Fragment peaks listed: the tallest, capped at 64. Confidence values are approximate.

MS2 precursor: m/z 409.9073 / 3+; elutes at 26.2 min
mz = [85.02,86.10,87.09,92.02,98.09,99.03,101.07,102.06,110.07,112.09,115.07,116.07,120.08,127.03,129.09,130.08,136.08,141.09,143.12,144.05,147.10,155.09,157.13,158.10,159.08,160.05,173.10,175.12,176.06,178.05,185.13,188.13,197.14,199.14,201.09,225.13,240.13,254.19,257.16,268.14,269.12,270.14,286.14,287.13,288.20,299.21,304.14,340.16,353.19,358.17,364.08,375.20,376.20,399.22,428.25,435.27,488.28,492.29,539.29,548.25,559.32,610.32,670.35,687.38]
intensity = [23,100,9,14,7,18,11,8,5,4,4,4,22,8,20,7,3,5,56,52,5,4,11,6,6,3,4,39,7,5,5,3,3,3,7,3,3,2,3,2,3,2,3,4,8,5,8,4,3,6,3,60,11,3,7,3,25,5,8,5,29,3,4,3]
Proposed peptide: [+57.0215]-LKELQAIAER (low, 50%); alternatively LK[+57.0215]ELQAIAER (very low, 20%); alternatively other (very low, 30%)
Positional isomers that this scan does not fully resolve.
Measured neutral mass: 1226.700 Da
Peak identities under the best match:
- 86.10: imm L/I
- 112.09: imm R-NH3
- 143.12: a(1)
- 175.12: y(1)
- 287.13: y(2)-NH3
- 299.21: b(2)
- 358.17: y(3)-NH3
- 375.20: y(3)
- 428.25: b(3)
- 488.28: y(4)
- 559.32: y(5)
- 670.35: y(6)-NH3
- 687.38: y(6)

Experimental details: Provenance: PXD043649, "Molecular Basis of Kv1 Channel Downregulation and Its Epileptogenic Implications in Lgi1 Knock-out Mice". Species of origin: Mus musculus. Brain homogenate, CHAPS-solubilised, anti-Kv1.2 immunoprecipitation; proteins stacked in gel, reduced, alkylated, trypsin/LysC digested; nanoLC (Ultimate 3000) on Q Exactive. Sample details: extract: anti-Kv1.2 immunoprecipitate (CHAPS-solubilised). Proteolytic enzyme: trypsin. Spectra were acquired on Q Exactive.